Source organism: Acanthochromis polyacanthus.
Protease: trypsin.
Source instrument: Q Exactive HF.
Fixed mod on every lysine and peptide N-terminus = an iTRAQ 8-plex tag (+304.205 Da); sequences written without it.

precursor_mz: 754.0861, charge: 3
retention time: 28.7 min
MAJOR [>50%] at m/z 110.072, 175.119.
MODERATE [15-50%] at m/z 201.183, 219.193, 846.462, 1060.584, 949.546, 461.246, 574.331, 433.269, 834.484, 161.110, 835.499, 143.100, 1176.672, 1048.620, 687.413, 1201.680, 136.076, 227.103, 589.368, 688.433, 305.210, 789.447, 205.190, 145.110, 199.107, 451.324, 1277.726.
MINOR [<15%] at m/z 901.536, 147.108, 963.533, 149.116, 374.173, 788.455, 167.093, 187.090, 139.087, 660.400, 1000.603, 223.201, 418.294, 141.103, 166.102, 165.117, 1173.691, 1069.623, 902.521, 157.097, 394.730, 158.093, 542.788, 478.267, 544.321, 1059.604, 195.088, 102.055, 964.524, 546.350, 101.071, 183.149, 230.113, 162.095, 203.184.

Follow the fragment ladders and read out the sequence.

The precursor's neutral mass is 2259.236 Da, given m/z 754.0861 and charge 3+.

y series, read from the C-terminus, beginning at water plus a proton (19.018):
y1 175.119: +156.101 = R
y 589.368: +414.249 = an unresolved gap
y 688.433: +99.065 = V
y 835.499: +147.066 = F
y 949.546: +114.047 = N
y 1048.620: +99.074 = V
y 1176.672: +128.052 = Q
y 1277.726: +101.054 = T
Delta (MH+ - last y): 982.52 = an unresolved gap

b ions, from the N-terminus, starting at a proton (1.007):
b1 433.269: +432.262 = Q with the terminal +304.21
b2 546.350: +113.081 = L/I
b3 660.400: +114.050 = N
b4 789.447: +129.047 = E
b5 846.462: +57.015 = G

Between the cleavages of b 846.462 and y 1277.726, by the precursor mass: 137.06 = H

Sequence with mass gaps: QLNEGHTQVNFV[414.249]R. L is written for L/I.

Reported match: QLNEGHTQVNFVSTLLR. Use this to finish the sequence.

Gap 414.249 -> STLL (414.248)
Total: 2259.228 Da calculated, 2259.236 Da from the precursor.

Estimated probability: 0.99
Assigned peaks: 110.07: immonium H, 175.12: y1, 846.46: b5, 949.55: y8, 433.27: b1, 835.50: y7, 1176.67: y10, 1048.62: y9, 589.37: y5, 688.43: y6, 305.21: tag ion, 789.45: b4, 1277.73: y11, 660.40: b3, 158.09: y1-NH3, 542.79: b7^2, 102.06: immonium E, 546.35: b2, 101.07: immonium Q